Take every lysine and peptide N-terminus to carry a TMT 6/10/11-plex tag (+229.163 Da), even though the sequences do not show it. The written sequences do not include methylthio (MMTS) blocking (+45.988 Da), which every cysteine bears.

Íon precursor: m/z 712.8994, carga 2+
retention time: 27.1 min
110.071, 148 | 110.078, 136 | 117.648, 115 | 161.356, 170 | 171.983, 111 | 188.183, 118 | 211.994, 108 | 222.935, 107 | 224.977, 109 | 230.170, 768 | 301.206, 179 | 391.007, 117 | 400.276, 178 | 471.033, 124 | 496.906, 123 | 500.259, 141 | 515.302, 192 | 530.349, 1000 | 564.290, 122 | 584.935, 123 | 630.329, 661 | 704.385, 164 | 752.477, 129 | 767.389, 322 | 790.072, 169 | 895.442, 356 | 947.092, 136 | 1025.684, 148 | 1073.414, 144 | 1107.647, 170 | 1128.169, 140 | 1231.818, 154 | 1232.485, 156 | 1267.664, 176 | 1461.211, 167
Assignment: AVDDHQPGK
Match confidence: firm, 99%
Runners-up: none in contention
Precursor mass error: +1.2 ppm; Matched intensity: 54%; Bonds covered: 6 of 8; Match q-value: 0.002; Protein match: Ubiquinone biosynthesis O-methyltransferase, mitochondrial (COQ3, A0A5F9CKT2); Protein positions: 130-138; Taxon: Oryctolagus cuniculus; Precursor neutral mass: 1423.784 Da
Peak labels: 530.349 y3, 301.206 b1, 400.276 b2, 515.302 b3, 630.329 b4, 767.389 b5, 895.442 b6, 704.385 parent-NH3^2+, 110.071 immonium H, 230.170 cleaved tag

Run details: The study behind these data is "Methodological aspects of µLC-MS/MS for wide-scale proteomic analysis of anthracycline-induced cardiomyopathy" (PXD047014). The sample was obtained from Oryctolagus cuniculus. The study tests whether microflow LC-MS/MS can replace nanoflow LC-MS/MS for deep TMT-based proteomics, applied to rabbit left ventricular myocardium from severe daunorubicin-induced cardiomyopathy. Three daunorubicin-treated and three saline control rabbits were TMT-labelled, pooled, and analysed after 1D or 2D (high-pH fractionation) separation. Conditions of this sample: strain: New Zealand White; material: left ventricular myocardium; tmt channels: daunorubicin-treated and saline control, 3 animals each. The digest was prepared with trypsin. Mass spectrometer Q Exactive, fragmentation HCD.